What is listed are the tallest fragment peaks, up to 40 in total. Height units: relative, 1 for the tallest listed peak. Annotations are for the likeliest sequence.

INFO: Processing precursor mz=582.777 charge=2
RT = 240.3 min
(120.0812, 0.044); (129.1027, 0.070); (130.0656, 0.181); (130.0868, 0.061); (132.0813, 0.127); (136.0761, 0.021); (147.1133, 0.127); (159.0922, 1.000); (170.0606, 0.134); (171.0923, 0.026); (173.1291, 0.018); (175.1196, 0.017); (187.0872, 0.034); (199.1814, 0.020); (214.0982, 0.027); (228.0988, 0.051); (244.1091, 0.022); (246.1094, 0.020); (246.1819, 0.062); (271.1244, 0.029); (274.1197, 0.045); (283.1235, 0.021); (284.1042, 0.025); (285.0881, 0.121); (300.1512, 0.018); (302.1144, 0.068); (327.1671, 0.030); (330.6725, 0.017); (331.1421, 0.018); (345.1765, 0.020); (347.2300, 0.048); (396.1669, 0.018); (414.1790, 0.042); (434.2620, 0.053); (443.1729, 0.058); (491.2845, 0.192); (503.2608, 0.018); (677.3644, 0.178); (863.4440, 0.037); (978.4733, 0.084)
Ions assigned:
  147.1133 y1
  246.1819 y2
  347.2300 y3
  434.2620 y4
  491.2845 y5
  677.3644 y6
  863.4440 y7
  978.4733 y8
  302.1144 b2
  129.1027 y1-H2O
  130.0868 y1-NH3
  330.6725 y6-NH3++
  284.1042 b2-H2O
  285.0881 b2-NH3
  274.1197 a2
  228.0988 internal GST-H2O
  244.1091 internal WG
  246.1094 internal GST
  331.1421 internal WGS
  345.1765 internal GSTV
  159.0922 W immonium
Candidates: {"WN(+0.98)WWGSTVK": 0.99}
Elemental formula: C57H73N13O14
Calculated mass: 1163.5400 Da

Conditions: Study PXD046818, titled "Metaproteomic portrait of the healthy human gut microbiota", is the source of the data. Proteins were cut into peptides with trypsin. Run on orbitrap, fragmented with HCD.